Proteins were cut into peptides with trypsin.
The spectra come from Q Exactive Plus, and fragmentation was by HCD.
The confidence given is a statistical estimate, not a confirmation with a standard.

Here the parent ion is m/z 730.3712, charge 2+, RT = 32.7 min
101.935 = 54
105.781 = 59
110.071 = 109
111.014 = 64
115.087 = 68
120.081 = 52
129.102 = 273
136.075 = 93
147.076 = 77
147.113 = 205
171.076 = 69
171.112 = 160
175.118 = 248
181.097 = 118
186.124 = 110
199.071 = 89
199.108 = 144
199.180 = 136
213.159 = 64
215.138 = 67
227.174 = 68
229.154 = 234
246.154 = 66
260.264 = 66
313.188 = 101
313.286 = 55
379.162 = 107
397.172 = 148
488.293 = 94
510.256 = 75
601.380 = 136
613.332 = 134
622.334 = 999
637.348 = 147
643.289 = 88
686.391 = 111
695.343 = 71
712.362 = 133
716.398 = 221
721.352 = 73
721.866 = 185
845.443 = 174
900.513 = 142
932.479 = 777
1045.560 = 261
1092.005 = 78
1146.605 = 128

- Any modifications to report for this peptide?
  Yes. The peptide carries the following: a diglycine remnant of ubiquitin on K10.

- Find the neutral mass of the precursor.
  Computed: 1458.728 Da. Method: (m/z − 1.00728) × 2.

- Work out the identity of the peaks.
  175.118: y1+, 246.154: y2+, 488.293: y3+, 601.380: y4+, 716.398: y5+, 845.443: y6+, 932.479: y7+, 1045.560: y8+, 1146.605: y9+, 622.334: y10++, 613.332: y10-H2O++, 199.071: b2-H2O+, 397.172: b4-H2O+, 510.256: b5-H2O+, 721.866: precursor-NH3++, 171.112: int PT-CO, 181.097: int PT-H2O, 199.108: int PT, 215.138: int TL, 643.289: int PTLSED

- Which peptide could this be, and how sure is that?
  ESPTLSEDIK(+114.04)AR
Estimated confidence: 99%

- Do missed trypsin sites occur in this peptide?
  None present.

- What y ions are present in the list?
  y1, y2, y3, y4, y5, y6, y7, y8, y9 and y10.

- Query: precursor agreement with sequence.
  The theoretical m/z is 730.3730, which gives an error of -2.5 ppm.

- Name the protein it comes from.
  non-specific serine/threonine protein kinase (At1g66940, A0A1P8AVN7), residues 349 to 360 (shared; other genes: 3).